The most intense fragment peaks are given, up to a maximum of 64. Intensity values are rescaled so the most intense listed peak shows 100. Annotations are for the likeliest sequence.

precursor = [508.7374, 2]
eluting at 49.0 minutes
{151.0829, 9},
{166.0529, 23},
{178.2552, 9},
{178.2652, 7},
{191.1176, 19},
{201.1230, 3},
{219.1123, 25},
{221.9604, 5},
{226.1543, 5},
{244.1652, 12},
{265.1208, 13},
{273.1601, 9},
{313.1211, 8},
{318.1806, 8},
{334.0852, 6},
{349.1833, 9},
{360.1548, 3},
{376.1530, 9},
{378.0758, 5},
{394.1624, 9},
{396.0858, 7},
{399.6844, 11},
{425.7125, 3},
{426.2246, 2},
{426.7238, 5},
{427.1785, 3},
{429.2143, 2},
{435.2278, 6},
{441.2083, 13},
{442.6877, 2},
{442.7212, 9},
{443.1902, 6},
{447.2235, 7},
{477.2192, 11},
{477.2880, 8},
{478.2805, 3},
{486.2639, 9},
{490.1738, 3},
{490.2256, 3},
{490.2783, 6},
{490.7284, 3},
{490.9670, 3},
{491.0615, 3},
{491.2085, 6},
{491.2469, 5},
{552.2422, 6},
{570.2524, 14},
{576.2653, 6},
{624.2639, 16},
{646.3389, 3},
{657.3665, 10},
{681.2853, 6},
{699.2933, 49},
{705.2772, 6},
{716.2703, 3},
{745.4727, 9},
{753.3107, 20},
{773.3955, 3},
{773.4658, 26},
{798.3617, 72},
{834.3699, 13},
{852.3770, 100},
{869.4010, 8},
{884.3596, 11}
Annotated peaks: 441.2083: y4, 570.2524: y5, 699.2933: y6, 798.3617: y7, 399.6844: y7++, 869.4010: y8, 219.1123: b2, 318.1806: b3, 447.2235: b4, 576.2653: b5, 443.1902: b8++, 552.2422: y5-H2O, 681.2853: y6-H2O, 429.2143: b4-H2O, 191.1176: a2
Sequence: FAVEEGDHL
P(correct): 99%
Other possibilities: none in contention
Chemical formula: C45H65N11O16 | Calculated monoisotopic mass: 1015.4611 Da | Matched intensity: 35% | Backbone bonds with an ion: 6 of 8 | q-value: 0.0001 | Protein match: Probable ATP-dependent RNA helicase DHX35 (DHX35, Q9H5Z1) | Protein positions: 538-546 | Protein's organism: Homo sapiens

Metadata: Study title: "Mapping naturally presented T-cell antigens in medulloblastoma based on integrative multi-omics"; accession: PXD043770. Species: Homo sapiens. Tissue lysed in CHAPS buffer; HLA-I (W6/32) and HLA-II (Tü39/L243) immunoaffinity purification, TFA elution, ultrafiltration; some ZipTip C18 desalted, others direct injection; label-free DDA on Orbitrap Fusion Lumos. Experimental condition: material: brain tumor tissue; clinical group: medulloblastoma; extract: HLA class I immunoprecipitation (W6/32). Prep note: protease digestion skipped. The spectra come from Orbitrap Fusion Lumos, and fragmentation was by CID.